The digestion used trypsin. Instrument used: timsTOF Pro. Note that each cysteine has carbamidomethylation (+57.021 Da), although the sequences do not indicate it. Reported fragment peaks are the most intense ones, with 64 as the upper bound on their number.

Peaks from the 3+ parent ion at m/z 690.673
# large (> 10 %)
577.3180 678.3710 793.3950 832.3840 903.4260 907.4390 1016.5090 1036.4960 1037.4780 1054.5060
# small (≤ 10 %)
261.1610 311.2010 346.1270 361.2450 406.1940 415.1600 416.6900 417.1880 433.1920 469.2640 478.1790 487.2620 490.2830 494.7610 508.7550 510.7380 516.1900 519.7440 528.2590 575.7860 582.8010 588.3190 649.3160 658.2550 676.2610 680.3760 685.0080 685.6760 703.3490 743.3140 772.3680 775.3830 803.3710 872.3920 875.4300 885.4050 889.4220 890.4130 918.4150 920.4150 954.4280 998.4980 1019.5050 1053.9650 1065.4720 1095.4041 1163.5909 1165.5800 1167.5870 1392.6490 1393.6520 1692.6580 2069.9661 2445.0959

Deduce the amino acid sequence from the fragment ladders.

Precursor (3+) at m/z 690.673: neutral mass 2068.997 Da.

y series (read from the C-terminus; start 19.018, water plus a proton):
y? 361.2450: +342.2272 = a gap of unknown composition
y? 490.2830: +129.0380 = E
y? 577.3180: +87.0350 = S
y? 678.3710: +101.0530 = T
y? 793.3950: +115.0240 = D
y? 907.4390: +114.0440 = N
y? 1054.5060: +147.0670 = F
y? 1167.5870: +113.0810 = L/I
Last y ion to MH+: 902.42 = a gap of unknown composition

b ladder as read from the N-terminus, with a proton (1.007) as the base:
b? 487.2620: +486.2547 = a gap of unknown composition
b? 588.3190: +101.0570 = T
b? 703.3490: +115.0300 = D
b? 832.3840: +129.0350 = E
b? 903.4260: +71.0420 = A
b? 1016.5090: +113.0830 = L/I
b? 1163.5909: +147.0819 = F
b? 1392.6490: +229.0581 = perhaps D + N (order unknown)

So far the sequence reads [486.2547]TDEALFNDTSE[342.2272], with masses in place of the unread parts. L = Leu or Ile.

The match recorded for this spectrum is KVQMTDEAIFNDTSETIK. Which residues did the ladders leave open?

486.2547 = KVQM (calculated 486.262)
342.2272 = TIK (calculated 342.227)
Whole peptide: calculated 2068.999 Da, measured 2068.997.

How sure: 99%
Fragment annotation: 261.1610 [internal IF]; 346.1270 [internal TDE]; 361.2450 [y3]; 416.6900 [b7(2+)]; 469.2640 [b4-H2O]; 487.2620 [b4]; 490.2830 [y4]; 508.7550 [b9(2+)]; 575.7860 [y10-NH3(2+)]; 577.3180 [y5]; 588.3190 [b5]; 678.3710 [y6]; 685.0080 [precursor-NH3(3+)]; 703.3490 [b6]; 775.3830 [y7-H2O]; 793.3950 [y7]; 832.3840 [b7]; 875.4300 [a8]; 885.4050 [b8-H2O]; 889.4220 [y8-H2O]; 890.4130 [y8-NH3]; 903.4260 [b8]; 907.4390 [y8]; 998.4980 [b9-H2O]; 1016.5090 [b9]; 1036.4960 [y9-H2O]; 1037.4780 [y9-NH3]; 1054.5060 [y9]; 1163.5909 [b10]; 1167.5870 [y10]; 1392.6490 [b12]; 1393.6520 [b12+i]